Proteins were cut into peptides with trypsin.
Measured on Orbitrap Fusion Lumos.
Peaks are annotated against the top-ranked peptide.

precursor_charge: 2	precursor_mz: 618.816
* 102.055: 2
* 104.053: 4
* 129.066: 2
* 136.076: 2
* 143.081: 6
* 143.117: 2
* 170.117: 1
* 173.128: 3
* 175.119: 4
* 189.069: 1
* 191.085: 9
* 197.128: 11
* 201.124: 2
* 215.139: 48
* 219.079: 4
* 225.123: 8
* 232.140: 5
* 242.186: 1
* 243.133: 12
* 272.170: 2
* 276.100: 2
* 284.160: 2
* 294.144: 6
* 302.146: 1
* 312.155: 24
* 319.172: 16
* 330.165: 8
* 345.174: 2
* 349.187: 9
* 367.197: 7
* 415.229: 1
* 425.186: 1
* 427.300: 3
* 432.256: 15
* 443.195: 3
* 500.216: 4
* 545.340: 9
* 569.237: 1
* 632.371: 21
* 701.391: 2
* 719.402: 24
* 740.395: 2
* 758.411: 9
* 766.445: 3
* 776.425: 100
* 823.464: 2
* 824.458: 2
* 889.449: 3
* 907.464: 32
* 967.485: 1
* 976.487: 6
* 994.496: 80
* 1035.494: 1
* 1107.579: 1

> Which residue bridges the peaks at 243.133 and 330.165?
The gap comes to 87.032. The residue that fits is serine (S), residue mass 87.032.

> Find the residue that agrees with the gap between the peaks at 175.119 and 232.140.
That is a gap of 57.021, so it matches glycine (G) (residue mass 57.021).

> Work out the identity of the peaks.
y1 (175.119), y2 (232.140), y3 (319.172), y4 (432.256), y5 (545.340), y6 (632.371), y7 (719.402), y8 (776.425), y9 (907.464), y10 (994.496), y11 (1107.579), b2 (243.133), b3 (330.165), y3-NH3 (302.146), y4-NH3 (415.229), y7-H2O (701.391), y8-H2O (758.411), y9-H2O (889.449), y10-H2O (976.487), b2-H2O (225.123), b3-H2O (312.155), b4-H2O (443.195), b5-H2O (500.216), a1 (102.055), a2 (215.139), int LS-CO (173.128), int MG (189.069), int SM-CO (191.085), int LS (201.124), int SM (219.079), int SMG (276.100), int GSSL (345.174), imm M (104.053)

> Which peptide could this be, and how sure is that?
ELSMGSSLLSGR
Probability correct: 0.99
Could also be: -

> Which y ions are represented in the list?
y1, y2, y3, y4, y5, y6, y7, y8, y9, y10 and y11.

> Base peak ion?
The ion y8 accounts for m/z 776.425: the last 8 residues (GSSLLSGR), charge 1+.

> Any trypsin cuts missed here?
No missed sites.